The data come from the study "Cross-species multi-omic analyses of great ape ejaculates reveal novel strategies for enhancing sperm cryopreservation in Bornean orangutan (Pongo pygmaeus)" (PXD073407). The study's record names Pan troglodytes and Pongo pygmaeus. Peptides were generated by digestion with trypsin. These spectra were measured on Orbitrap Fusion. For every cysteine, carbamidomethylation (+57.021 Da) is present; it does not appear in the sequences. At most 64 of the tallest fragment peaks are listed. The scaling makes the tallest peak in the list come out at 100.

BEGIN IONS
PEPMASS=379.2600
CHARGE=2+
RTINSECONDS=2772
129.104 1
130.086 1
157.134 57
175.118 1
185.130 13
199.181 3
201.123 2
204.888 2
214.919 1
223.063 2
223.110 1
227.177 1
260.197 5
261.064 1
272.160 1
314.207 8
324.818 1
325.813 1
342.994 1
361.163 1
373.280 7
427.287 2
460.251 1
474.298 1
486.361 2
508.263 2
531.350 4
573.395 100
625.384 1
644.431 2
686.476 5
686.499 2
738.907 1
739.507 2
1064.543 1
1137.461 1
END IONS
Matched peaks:
  260.197 y2
  373.280 y3
  486.361 y4
  573.395 y5
  686.476 y6
  185.130 b2
  272.160 b3
  129.104 y1-H2O
  130.086 y1-NH3
  157.134 a2
  199.181 int. IL-CO
  201.123 int. IS
  227.177 int. IL
  314.207 int. ISI
Sequences that fit:
1. AISILLK (confidence 95%)
Mods: none; Molecular formula: C36H68N8O9; Calculated monoisotopic mass: 756.5109 Da; Mass error: -7.2 ppm; Matched intensity: 86%; Measured neutral mass: 756.505 Da; Cleavage: one end was not made by the enzyme; Residues the ladder does not order: L6-K7